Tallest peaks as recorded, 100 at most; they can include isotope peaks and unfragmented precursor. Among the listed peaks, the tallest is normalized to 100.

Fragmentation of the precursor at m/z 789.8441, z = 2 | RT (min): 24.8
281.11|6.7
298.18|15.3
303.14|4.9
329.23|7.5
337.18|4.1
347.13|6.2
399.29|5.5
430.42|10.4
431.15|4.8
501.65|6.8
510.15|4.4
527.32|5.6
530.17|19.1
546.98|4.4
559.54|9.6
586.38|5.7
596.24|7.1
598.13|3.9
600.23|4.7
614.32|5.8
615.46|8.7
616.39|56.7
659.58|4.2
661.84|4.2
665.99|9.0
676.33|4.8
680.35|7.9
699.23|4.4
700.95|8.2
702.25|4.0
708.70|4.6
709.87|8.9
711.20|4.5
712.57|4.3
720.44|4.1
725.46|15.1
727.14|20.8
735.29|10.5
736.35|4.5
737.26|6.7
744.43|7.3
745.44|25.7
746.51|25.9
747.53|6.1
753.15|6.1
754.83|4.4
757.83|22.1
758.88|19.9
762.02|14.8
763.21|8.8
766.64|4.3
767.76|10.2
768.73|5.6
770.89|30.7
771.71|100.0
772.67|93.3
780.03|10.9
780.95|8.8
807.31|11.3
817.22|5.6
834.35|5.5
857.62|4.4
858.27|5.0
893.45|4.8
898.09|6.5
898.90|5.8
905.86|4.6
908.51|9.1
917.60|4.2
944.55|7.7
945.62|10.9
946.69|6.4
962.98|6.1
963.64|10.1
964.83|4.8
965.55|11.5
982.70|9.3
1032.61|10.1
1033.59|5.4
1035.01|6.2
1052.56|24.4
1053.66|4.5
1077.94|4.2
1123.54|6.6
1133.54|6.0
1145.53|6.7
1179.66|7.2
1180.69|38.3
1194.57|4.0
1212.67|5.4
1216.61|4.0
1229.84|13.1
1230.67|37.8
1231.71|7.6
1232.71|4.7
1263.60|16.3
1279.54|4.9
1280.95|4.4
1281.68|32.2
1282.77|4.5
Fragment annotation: 298.18: b2, 399.29: b3, 527.32: b5, 559.54: y4 or b11^2, 586.38: a6, 596.24: b6-18, 614.32: b6, 616.39: y5, 700.95: y13-18^2, 709.87: y13^2, 745.44: y6, 834.35: b8, 908.51: y7, 965.55: y8, 1052.56: y9, 1053.66: y9 13C, 1123.54: y10, 1180.69: y11, 1263.60: y12-18, 1281.68: y12, 1282.77: y12 13C
Call: C(cam)HTGASGYEGPWTR
Confidence: firm
Elemental formula: C67H95N21O22S | Calculated monoisotopic mass: 1577.6681 Da | Mass error: +3.5 ppm | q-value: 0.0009 | Observed mass: 1577.674 Da

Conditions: Conditions of this sample: organism: Thraustochytrium sp; strain: ATCC 26185; material: cells; treatment: NaCl 0 g/L. Protease used: trypsin. The fragmentation method was CID. Fragments were measured at unit resolution, so match them within 0.5 m/z.